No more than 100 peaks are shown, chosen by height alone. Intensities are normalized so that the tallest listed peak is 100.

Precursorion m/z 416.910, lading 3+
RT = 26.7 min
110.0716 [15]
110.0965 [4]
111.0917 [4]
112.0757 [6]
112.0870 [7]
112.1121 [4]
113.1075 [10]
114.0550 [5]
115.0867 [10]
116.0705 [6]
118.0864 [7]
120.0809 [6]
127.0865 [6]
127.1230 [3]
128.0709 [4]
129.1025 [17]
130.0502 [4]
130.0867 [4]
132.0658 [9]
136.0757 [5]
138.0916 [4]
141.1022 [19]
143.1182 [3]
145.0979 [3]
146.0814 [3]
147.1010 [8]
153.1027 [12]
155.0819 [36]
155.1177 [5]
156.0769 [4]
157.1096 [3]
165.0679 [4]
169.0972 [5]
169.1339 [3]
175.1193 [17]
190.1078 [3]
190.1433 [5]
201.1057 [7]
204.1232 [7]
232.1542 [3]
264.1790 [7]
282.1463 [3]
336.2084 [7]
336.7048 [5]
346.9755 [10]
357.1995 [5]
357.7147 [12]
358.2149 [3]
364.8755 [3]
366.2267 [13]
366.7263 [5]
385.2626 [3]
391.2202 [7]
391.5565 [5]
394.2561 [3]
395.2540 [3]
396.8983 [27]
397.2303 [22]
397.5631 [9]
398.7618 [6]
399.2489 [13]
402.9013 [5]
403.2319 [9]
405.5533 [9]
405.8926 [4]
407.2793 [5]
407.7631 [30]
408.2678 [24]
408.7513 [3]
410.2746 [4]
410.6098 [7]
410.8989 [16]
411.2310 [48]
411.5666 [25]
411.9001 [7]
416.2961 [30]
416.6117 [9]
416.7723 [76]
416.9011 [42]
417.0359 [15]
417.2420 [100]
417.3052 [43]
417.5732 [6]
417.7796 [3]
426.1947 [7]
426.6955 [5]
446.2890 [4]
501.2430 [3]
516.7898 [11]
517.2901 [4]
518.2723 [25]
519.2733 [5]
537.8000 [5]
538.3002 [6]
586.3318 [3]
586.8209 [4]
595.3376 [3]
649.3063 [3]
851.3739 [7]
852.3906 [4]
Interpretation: RVFDMIRRR
Probability: 90%
Molecular formula: C53H93N21O12S
Intensity explained: 20%
Cleavages seen: 4 of 8
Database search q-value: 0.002
Protein's organism: Homo sapiens
Measured neutral mass: 1247.708 Da
Assignments: 411.2310 (parent-17^3+), 411.5666 (parent-17^3+ iso1), 518.2723 (b4), 175.1193 (y1), 410.8989 (parent-18^3+), 366.2267 (y5^2+), 357.7147 (y5-17^2+), 112.0870 (imm. R-17), 411.9001 (parent-17^3+ iso2), 120.0809 (b2-17^2+), 538.3002 (y8-17^2+), 366.7263 (y5^2+ iso1), 519.2733 (b4 iso1), 537.8000 (b8^2+), 501.2430 (b4-17), 649.3063 (b5), 364.8755 (y8^3+), 358.2149 (y5-17^2+ iso1), 157.1096 (y1-18)

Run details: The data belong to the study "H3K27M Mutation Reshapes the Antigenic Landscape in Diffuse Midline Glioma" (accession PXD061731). Biological source: Homo sapiens. Sample conditions: strain: BT245; material: cells; genotype: H3K27M knockout (mutant H3F3A allele disrupted); health: diffuse midline glioma, H3K27-altered; treatment: untreated; medium: tumour stem medium; extract: HLA class I immunoprecipitation (W6/32). Digestion: none; peptides measured without protease treatment. Recorded with HCD fragmentation (instrument: Orbitrap Exploris 480).